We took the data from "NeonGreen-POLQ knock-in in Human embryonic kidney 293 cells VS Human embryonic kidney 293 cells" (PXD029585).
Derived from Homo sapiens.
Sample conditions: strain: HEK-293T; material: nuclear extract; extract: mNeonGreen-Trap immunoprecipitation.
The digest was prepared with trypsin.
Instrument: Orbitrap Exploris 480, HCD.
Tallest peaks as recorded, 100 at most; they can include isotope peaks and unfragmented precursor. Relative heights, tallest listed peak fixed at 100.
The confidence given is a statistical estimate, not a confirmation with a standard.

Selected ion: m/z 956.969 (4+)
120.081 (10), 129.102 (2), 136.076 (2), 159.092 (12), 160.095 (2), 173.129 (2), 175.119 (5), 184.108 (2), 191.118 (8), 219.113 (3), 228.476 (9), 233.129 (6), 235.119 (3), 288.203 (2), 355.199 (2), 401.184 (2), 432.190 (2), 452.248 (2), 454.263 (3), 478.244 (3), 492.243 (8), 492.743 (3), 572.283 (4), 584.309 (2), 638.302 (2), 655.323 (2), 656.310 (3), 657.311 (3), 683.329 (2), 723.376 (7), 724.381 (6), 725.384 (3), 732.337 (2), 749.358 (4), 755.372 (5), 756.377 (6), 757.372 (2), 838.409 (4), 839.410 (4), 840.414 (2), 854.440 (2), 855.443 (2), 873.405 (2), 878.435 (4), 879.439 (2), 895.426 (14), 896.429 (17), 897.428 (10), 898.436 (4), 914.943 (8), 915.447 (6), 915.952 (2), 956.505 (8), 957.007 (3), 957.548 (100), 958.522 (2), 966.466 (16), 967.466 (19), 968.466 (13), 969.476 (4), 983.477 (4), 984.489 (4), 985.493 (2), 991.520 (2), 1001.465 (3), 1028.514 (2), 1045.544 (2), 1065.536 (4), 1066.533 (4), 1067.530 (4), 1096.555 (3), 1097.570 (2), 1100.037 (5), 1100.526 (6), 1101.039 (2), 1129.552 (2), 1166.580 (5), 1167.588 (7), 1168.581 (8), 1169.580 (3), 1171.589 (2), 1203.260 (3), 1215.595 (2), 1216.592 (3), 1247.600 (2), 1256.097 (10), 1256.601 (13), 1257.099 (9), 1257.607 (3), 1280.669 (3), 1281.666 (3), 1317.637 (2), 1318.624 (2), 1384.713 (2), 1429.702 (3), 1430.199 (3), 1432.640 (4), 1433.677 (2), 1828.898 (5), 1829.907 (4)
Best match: AFPYGNVAFPHLPGSAPSWPSLVDTSKQWDYYAR (90%)
PTMs: none; Calculated monoisotopic mass: 3823.8423 Da; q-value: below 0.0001; Protein match: Pre-mRNA 3'-end-processing factor FIP1 (FIP1L1, Q6UN15); Location: 423-456
Labelled peaks: 120.081 -> imm(F) | 136.076 -> imm(Y) | 159.092 -> imm(W) | 160.095 -> imm(W) 13C | 175.119 -> y1 | 191.118 -> a2 | 219.113 -> b2 | 355.199 -> int. LPGS | 432.190 -> int. PYGN | 572.283 -> y4 | 732.337 -> b7-NH3 | 749.358 -> b7 | 873.405 -> y6 | 914.943 -> y15++ | 915.447 -> y15++ 13C | 915.952 -> y15++ 13C2 | 967.466 -> b9 | 968.466 -> b9 13C | 969.476 -> b9 13C2 | 1001.465 -> y7 | 1100.037 -> y18++ | 1129.552 -> y8 | 1216.592 -> y9 | 1247.600 -> y22-NH3++ | 1256.097 -> y22++ | 1256.601 -> y22++ 13C | 1257.099 -> y22++ 13C2 | 1257.607 -> y22++ 13C3 | 1317.637 -> y10 | 1429.702 -> y25++ | 1430.199 -> y25++ 13C | 1432.640 -> y11 | 1828.898 -> y15 | 1829.907 -> y15 13C